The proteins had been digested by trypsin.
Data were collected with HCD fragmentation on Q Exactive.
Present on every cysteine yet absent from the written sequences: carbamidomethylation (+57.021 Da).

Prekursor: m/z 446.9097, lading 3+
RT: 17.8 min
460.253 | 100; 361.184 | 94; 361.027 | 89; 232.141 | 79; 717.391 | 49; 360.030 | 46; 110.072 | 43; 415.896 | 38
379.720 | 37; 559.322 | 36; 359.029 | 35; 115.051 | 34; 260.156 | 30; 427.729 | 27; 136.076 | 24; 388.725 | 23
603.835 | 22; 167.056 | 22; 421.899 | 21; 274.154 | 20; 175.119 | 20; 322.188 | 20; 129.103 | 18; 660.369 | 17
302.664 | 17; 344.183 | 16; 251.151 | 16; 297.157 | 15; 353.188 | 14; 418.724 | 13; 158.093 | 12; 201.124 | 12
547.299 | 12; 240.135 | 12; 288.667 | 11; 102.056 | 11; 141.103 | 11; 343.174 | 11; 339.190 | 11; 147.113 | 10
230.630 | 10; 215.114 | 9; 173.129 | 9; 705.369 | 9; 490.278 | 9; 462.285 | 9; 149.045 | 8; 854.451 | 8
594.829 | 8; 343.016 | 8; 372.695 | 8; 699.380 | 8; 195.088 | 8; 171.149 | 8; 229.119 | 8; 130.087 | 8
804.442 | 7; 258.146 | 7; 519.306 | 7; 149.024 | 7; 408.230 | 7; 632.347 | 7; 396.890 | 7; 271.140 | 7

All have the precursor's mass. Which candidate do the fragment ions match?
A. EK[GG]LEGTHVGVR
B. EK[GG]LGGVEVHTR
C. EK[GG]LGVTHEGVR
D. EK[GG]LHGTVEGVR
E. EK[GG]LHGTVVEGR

E.

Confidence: 99%
Assignments:
102.056,a1
110.072,imm H
158.093,y1-NH3
173.129,internal-TV-CO
175.119,y1
195.088,internal-HG
201.124,internal-TV
215.114,y2-NH3
229.119,internal-VE
230.630,y4++
232.141,y2
240.135,internal-GTV-H2O
251.151,internal-LH
258.146,internal-GTV
302.664,b4-H2O++
343.174,y3-H2O
361.184,y3
418.724,y8-H2O++
427.729,y8++
460.253,y4
559.322,y5
660.369,y6
699.380,y7-H2O
717.391,y7
854.451,y8